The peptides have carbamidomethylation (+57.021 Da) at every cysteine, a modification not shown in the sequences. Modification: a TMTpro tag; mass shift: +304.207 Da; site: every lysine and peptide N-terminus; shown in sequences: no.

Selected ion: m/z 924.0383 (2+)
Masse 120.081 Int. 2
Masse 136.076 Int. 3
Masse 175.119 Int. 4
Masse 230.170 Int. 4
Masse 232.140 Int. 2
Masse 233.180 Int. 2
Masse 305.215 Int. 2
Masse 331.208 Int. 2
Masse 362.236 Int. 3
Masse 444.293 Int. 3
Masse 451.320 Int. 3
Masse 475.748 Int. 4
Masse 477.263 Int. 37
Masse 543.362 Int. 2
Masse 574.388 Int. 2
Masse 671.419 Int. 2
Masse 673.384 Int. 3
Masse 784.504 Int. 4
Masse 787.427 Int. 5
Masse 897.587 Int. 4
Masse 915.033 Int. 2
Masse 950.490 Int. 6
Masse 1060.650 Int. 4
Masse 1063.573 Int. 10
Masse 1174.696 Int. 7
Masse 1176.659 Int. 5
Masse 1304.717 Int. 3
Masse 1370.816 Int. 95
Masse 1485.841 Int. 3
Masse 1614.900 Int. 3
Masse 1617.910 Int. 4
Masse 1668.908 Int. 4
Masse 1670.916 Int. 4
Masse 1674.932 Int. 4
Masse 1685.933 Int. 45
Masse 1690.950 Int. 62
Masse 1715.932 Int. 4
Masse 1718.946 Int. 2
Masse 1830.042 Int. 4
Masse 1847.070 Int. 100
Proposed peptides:
- GDPVNYILQVLVGR (0.99)
Modifications: only the fixed ones
Theoretical neutral mass: 1846.0637 Da
Intensity explained: 67%
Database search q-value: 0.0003
Organism: Python bivittatus
Residues the ladder does not order: P3-V4
Peak identities: 175.119: y1 +R; 232.140: y2 +G; 331.208: y3 +V; 444.293: y4 +L; 543.362: y5 +V; 671.419: y6 +Q; 784.504: y7 +L; 897.587: y8 +I; 1060.650: y9 +Y; 1174.696: y10 +N; 1370.816: y12 +PV; 1485.841: y13 +D; 362.236: b1 +G; 477.263: b2 +D; 673.384: b4 +PV; 787.427: b5 +N; 950.490: b6 +Y; 1063.573: b7 +I; 1176.659: b8 +L; 1304.717: b9 +Q; 915.033: precursor-H2O^2; 1847.070: precursor; 136.076: imm Y; 305.215: tag ion

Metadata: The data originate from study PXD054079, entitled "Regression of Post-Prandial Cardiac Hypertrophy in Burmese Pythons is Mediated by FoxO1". The material is from Python bivittatus. Recorded for this sample: material: heart ventricle tissue; mixed: pooled feeding timepoints (TMT multiplex). Digest: trypsin. For these measurements the instrument was Q Exactive HF-X. The software merged each recognised isotope cluster into one peak at charge 1.